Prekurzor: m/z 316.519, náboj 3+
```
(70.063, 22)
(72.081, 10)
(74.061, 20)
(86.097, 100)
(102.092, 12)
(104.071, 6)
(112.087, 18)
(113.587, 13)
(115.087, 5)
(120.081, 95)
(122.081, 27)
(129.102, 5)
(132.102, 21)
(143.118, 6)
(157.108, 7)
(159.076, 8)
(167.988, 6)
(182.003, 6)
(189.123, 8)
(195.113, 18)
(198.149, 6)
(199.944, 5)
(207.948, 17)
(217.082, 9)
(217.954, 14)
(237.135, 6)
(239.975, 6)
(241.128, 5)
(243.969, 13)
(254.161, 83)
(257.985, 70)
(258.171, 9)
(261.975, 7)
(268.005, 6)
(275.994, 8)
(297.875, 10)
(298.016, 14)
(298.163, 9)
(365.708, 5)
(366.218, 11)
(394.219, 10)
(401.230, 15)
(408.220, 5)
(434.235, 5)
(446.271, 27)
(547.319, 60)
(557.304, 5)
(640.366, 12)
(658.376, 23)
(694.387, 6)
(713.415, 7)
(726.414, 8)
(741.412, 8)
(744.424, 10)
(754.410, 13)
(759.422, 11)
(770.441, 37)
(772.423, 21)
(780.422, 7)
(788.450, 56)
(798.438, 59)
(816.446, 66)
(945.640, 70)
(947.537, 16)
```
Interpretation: RPFTRTGL (0.99)
Modified residues: none
Formula: C42H70N14O11
Calculated monoisotopic mass: 946.5348 Da
Bonds covered: 6 of 7
Organism: Homo sapiens
Neutral mass: 946.535 Da
What each peak is: 86.097 -> L/I immonium | 120.081 -> F immonium | 254.161 -> b2 | 816.446 -> b7 | 547.319 -> y5 | 798.438 -> b7-H2O | 788.450 -> a7 | 446.271 -> y4 | 658.376 -> b5 | 132.102 -> y1 | 74.061 -> T immonium | 112.087 -> R-NH3 immonium | 947.537 -> precursor | 401.230 -> b3 | 640.366 -> b5-H2O | 759.422 -> b6 | 189.123 -> y2 | 741.412 -> b6-H2O | 159.076 -> internal TG | 694.387 -> y6 | 237.135 -> b2-NH3

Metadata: The sample was taken from Homo sapiens. Sample conditions: extract: MHC class I immunoprecipitated peptides. Prep note: protease digestion skipped. The mass spectrometer was orbitrap.